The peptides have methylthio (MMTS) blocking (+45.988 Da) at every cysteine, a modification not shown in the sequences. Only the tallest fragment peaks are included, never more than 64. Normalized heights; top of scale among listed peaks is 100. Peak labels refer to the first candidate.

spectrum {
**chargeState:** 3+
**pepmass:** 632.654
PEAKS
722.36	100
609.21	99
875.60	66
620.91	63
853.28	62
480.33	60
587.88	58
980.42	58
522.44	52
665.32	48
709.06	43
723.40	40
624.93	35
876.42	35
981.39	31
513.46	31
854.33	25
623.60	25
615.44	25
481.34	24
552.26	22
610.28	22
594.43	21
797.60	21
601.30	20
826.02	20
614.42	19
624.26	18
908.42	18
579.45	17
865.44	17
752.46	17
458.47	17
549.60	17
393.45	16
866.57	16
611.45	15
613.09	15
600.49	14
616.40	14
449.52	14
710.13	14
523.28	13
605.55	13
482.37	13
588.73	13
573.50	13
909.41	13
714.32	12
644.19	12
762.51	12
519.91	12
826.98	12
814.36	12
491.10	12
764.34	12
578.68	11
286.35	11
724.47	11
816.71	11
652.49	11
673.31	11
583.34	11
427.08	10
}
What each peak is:
y4	480.33
y5 +E	609.21
y6 +L	722.36
y7 +M	853.28
b6	594.43
b8 +CA	814.36
b9++ +T	458.47
b10++ +Q	522.44
b11++ +M	587.88
b13++ +LE	709.06
b14++ +S	752.46
b15++ +M(+15.99)	826.02
b16++ +V	875.60
b10-H2O++	513.46
y5 M+1	610.28
y6 M+1	723.40
y7 M+1	854.33
Putative peptide: VGKPVICATQMLESM(+15.99)VK, probability 0.99
Chemical formula: C80H142N20O24S4
Calculated mass: 1894.9389 Da
Matched intensity: 46%
Bonds covered: 10 of 16
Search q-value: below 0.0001
Precursor neutral mass: 1894.940 Da
Order taken from the database: V1-I6, C7-A8

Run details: Derived from Bemisia tabaci. Conditions of this sample: material: whole adult insects; medium: cotton seedlings. Proteolysis was carried out with trypsin. What were the spectra measured on? LTQ Orbitrap Velos. Fragment tolerance: 0.5 m/z.